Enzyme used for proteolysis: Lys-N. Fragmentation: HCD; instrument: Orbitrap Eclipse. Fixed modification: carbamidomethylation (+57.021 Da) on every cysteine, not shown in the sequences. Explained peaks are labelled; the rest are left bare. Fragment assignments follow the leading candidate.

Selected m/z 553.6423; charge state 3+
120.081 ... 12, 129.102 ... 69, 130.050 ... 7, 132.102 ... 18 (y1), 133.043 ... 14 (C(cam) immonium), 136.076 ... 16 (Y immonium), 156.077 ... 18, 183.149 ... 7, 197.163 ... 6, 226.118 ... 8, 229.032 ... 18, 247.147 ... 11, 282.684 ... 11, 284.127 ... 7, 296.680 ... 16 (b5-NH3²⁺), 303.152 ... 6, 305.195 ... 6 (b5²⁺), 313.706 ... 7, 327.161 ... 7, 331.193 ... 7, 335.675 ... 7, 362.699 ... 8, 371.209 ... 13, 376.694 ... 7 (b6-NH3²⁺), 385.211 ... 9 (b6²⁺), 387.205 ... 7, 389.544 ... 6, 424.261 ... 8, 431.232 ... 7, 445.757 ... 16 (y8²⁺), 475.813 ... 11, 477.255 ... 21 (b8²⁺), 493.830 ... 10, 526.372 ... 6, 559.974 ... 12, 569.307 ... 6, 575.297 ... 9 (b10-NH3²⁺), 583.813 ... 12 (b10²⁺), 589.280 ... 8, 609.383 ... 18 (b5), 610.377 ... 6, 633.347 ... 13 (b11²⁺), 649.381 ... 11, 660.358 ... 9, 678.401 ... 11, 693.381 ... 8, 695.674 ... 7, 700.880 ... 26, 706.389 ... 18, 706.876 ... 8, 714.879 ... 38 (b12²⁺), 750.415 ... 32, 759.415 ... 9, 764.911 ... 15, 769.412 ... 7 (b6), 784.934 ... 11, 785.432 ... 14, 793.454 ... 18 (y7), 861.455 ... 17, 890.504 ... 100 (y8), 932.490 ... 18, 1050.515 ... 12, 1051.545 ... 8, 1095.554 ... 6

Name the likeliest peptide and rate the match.
KRVPQCPSGRVYVL, 99%

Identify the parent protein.
Proteasomal ubiquitin receptor ADRM1 (ADRM1, Q16186), residues 83 to 96.

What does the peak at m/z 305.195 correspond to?
That's b5²⁺ at m/z 305.195, in other words the first 5 residues (KRVPQ), charge 2+.